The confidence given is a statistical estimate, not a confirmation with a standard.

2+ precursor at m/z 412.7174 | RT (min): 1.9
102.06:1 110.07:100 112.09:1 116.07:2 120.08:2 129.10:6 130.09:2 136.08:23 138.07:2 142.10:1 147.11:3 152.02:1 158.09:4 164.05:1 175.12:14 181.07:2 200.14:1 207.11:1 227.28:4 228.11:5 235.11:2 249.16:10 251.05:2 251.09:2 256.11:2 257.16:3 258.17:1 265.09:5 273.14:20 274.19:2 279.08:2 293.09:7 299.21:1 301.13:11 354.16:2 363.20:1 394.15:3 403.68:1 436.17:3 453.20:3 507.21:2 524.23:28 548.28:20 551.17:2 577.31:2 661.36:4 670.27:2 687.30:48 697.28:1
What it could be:
#1 YIGQSTR, probability 0.60
Matched peaks: 136.08 imm Y, 548.28 y5, 175.12 y1, 249.16 a2, 158.09 y1-NH3, 661.36 y6, 112.09 imm R-NH3, 363.20 y3

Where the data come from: The protein sample was treated with trypsin for digestion. Fragmentation: HCD.